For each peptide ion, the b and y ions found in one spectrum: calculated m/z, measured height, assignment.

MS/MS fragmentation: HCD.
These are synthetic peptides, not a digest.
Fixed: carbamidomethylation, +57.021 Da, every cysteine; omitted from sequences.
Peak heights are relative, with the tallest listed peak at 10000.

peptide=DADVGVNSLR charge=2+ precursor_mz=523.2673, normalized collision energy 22
175.119 | 203 (y1)
187.071 | 1455 (b2)
288.203 | 140 (y2)
302.098 | 5312 (b3)
372.722 | 363 (y7(2+))
375.235 | 276 (y3)
401.167 | 1733 (b4)
430.235 | 627 (y8(2+))
458.188 | 694 (b5)
465.754 | 81 (y9(2+))
489.278 | 1804 (y4)
557.257 | 646 (b6)
588.346 | 1207 (y5)
645.368 | 10000 (y6)
671.299 | 75 (b7)
744.436 | 2003 (y7)
758.332 | 36 (b8)
859.463 | 1919 (y8)

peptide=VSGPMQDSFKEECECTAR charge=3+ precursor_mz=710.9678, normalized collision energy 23
187.108 | 2512 (b2)
507.234 | 178 (y4)
591.748 | 490 (y9(2+))
600.281 | 270 (b6)
636.277 | 592 (y5)
665.282 | 229 (y10(2+))
668.298 | 528 (b12(2+))
708.798 | 1694 (y11(2+))
766.311 | 2807 (y12(2+))
796.308 | 951 (y6)
830.341 | 2490 (y13(2+))
895.861 | 1389 (y14(2+))
925.350 | 282 (y7)
944.387 | 2614 (y15(2+))
949.408 | 157 (b9)
972.898 | 10000 (y16(2+))
1016.414 | 8519 (y17(2+))
1054.393 | 242 (y8)

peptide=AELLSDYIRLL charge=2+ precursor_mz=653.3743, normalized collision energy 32
132.102 | 81 (y1)
201.087 | 5488 (b2)
245.186 | 184 (y2)
314.171 | 3916 (b3)
401.287 | 979 (y3)
427.255 | 276 (b4)
514.287 | 75 (b5)
514.371 | 868 (y4)
677.434 | 2207 (y5)
792.461 | 2031 (y6)
879.493 | 10000 (y7)
992.578 | 4734 (y8)
1061.563 | 257 (b9)
1105.662 | 1881 (y9)
1234.704 | 62 (y10)

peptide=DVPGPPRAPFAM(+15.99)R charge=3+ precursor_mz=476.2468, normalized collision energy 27
175.119 | 213 (y1)
215.103 | 948 (b2)
319.160 | 95 (y5(2+))
393.191 | 67 (y3)
432.729 | 31 (y7(2+))
444.240 | 313 (b9(2+))
481.255 | 753 (y8(2+))
517.775 | 61 (b10(2+))
529.782 | 3348 (y9(2+))
540.260 | 87 (y4)
558.293 | 5528 (y10(2+))
606.819 | 10000 (y11(2+))
637.313 | 80 (y5)
656.353 | 35 (y12(2+))
708.350 | 37 (y6)

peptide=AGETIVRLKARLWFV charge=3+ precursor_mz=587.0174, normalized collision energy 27
118.086 | 2307 (y1)
129.066 | 1852 (b2)
258.108 | 1317 (b3)
265.155 | 875 (y2)
359.156 | 1643 (b4)
594.872 | 938 (y9(2+))
644.406 | 3943 (y10(2+))
700.948 | 3674 (y11(2+))
747.949 | 1543 (b13(2+))
751.472 | 10000 (y12(2+))
791.456 | 1281 (y6)
815.993 | 4839 (y13(2+))
821.483 | 3240 (b14(2+))
844.504 | 9131 (y14(2+))

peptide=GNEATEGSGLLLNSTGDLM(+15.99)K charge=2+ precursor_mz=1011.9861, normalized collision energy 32
147.113 | 1587 (y1)
172.072 | 6177 (b2)
294.148 | 4321 (y2)
301.114 | 8271 (b3)
372.151 | 2617 (b4)
407.232 | 3567 (y3)
473.199 | 1903 (b5)
522.259 | 1497 (y4)
579.281 | 4546 (y5)
602.242 | 1054 (b6)
659.263 | 349 (b7)
680.328 | 3635 (y6)
746.295 | 920 (b8)
767.360 | 6182 (y7)
803.317 | 589 (b9)
881.403 | 9766 (y8)
916.401 | 838 (b10)
994.487 | 10000 (y9)
1029.485 | 699 (b11)
1107.571 | 6436 (y10)
1220.656 | 1654 (y11)
1277.677 | 4192 (y12)
1364.709 | 1985 (y13)
1421.730 | 4773 (y14)
1550.773 | 1318 (y15)
1651.821 | 2032 (y16)

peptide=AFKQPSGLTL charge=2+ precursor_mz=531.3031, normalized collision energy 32
132.102 | 3965 (y1)
219.113 | 1736 (b2)
233.150 | 10000 (y2)
347.208 | 721 (b3)
358.690 | 233 (b7(2+))
415.232 | 321 (b8(2+))
465.756 | 889 (b9(2+))
475.266 | 5801 (b4)
572.319 | 355 (b5)
587.340 | 8901 (y6)
659.351 | 557 (b6)
715.398 | 536 (y7)
716.373 | 1633 (b7)
829.457 | 2554 (b8)
843.493 | 5659 (y8)
930.504 | 807 (b9)
990.562 | 343 (y9)

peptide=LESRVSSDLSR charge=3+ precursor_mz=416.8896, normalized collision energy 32
175.119 | 1510 (y1)
243.134 | 437 (b2)
243.637 | 94 (b4(2+))
262.151 | 675 (y2)
375.235 | 2988 (y3)
460.251 | 202 (y8(2+))
486.267 | 248 (b4)
490.262 | 652 (y4)
503.767 | 9751 (y9(2+))
568.289 | 10000 (y10(2+))
577.294 | 770 (y5)
585.336 | 67 (b5)
664.326 | 1511 (y6)
672.367 | 87 (b6)
763.394 | 1030 (y7)
874.427 | 302 (b8)

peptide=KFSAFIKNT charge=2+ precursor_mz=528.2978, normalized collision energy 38
120.066 | 3421 (y1)
234.108 | 5885 (y2)
276.171 | 4446 (b2)
362.203 | 10000 (y3)
363.203 | 2616 (b3)
411.747 | 81 (b7(2+))
434.240 | 1658 (b4)
468.769 | 778 (b8(2+))
475.287 | 1883 (y4)
581.308 | 3790 (b5)
622.356 | 638 (y5)
693.393 | 648 (y6)
694.392 | 4052 (b6)
780.425 | 1064 (y7)
822.487 | 1172 (b7)
927.493 | 614 (y8)
936.530 | 75 (b8)

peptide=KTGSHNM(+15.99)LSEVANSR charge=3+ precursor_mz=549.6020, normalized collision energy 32
175.119 | 473 (y1)
230.150 | 198 (b2)
262.151 | 530 (y2)
273.653 | 382 (y5(2+))
313.156 | 2264 (b6(2+))
376.194 | 1499 (y3)
386.674 | 4624 (b7(2+))
443.216 | 1838 (b8(2+))
447.231 | 5864 (y4)
486.732 | 1292 (b9(2+))
511.262 | 1323 (b5)
511.750 | 174 (y9(2+))
546.299 | 5361 (y5)
551.253 | 1445 (b10(2+))
568.772 | 371 (y10(2+))
600.788 | 496 (b11(2+))
625.305 | 563 (b6)
637.301 | 984 (y11(2+))
675.342 | 5049 (y6)
680.817 | 360 (y12(2+))
693.328 | 194 (b13(2+))
709.328 | 2102 (y13(2+))
759.852 | 5034 (y14(2+))
762.374 | 10000 (y7)
772.341 | 616 (b7)
875.458 | 3140 (y8)
885.425 | 341 (b8)
972.457 | 176 (b9)
1022.494 | 450 (y9)
1101.499 | 403 (b10)
1136.536 | 573 (y10)